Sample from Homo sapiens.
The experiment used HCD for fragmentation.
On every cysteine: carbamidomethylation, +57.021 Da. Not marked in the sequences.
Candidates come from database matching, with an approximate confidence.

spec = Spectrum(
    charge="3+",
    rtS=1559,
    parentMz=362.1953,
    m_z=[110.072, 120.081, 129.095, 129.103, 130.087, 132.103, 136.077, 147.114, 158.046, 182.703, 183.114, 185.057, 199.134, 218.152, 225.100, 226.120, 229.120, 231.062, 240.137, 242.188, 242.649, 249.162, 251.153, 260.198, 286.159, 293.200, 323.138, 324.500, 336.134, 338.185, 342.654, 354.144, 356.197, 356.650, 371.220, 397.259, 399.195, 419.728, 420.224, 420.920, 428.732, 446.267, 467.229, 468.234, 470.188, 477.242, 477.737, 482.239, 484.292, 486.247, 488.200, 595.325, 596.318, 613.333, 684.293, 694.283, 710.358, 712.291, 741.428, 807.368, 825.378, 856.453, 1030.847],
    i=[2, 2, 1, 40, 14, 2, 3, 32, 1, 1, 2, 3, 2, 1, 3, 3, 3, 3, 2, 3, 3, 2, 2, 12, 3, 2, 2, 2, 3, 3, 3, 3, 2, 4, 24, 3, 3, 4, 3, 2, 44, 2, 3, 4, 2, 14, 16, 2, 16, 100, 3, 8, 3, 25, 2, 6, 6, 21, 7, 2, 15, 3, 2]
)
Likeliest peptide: LN(deam)DKESHIK, confident
Mods: deamidation on N2
Precursor mass error: +7.4 ppm
Explained intensity: 83%
Organism: Homo sapiens
Observed mass: 1083.564 Da
Residues whose order the peaks leave open: none
Fragment annotation: H immonium at 110.072, y1-18 at 129.103, y1-17 at 130.087, y1 at 147.114, y3^2 at 199.134, int SH at 225.100, b2 at 229.120, int N(deam)D at 231.062, y2-18 at 242.188, y4^2 at 242.649, int HI at 251.153, y2 at 260.198, y7^3 at 286.159, y8^3 at 324.500, int ESH-18 at 336.134, int SHI at 338.185, int ESH at 354.144, prec-18^3 at 356.197, y6^2 at 371.220, y3 at 397.259, y7-18^2 at 419.728, y7-17^2 at 420.224, y7^2 at 428.732, int ESHI at 467.229, y8-18^2 at 477.242, y8-17^2 at 477.737, int KESH at 482.239, y4 at 484.292, y8^2 at 486.247, int N(deam)DKE at 488.200, y5-18 at 595.325, y5 at 613.333, y6 at 741.428, b7-18 at 807.368, b7 at 825.378, y7 at 856.453